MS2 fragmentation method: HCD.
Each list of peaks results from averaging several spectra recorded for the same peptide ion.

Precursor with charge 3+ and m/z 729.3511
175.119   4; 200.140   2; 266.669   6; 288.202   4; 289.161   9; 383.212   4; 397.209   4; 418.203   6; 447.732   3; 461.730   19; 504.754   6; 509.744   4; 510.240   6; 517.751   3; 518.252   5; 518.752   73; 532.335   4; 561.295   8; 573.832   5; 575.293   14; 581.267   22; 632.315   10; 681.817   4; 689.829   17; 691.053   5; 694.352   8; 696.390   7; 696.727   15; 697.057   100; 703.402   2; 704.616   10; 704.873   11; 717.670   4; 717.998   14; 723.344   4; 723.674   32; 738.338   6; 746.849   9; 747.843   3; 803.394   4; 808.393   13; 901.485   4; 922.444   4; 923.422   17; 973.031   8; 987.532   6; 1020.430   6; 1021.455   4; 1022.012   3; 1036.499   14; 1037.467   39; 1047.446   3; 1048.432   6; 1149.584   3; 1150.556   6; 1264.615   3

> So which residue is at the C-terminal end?
Arginine [R].

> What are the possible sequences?
1. [iTRAQ4plex]-K[iTRAQ4plex]DTC[Carbamidomethyl]ENINDNIYENR	99%

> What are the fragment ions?
175.12,y1+
266.67,b2++
289.16,y2+
397.21,b4++
418.20,y3+
461.73,b5++
509.74,b6-H2O++
510.24,b6-NH3++
518.75,b6++
532.34,b2+
575.29,b7++
581.27,y4+
632.32,b8++
689.83,b9++
694.35,y5+
723.34,p-H2O+++
723.67,p-NH3+++
738.34,b10-NH3++
746.85,b10++
803.39,b11++
808.39,y6+
922.44,b5+
923.42,y7+
1020.43,y8-NH3+
1036.50,b6+
1037.47,y8+
1149.58,b7+
1150.56,y9+

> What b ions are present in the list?
b2, b4, b5, b6, b7, b8, b9, b10 and b11.

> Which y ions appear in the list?
y1, y2, y3, y4, y5, y6, y7, y8 and y9.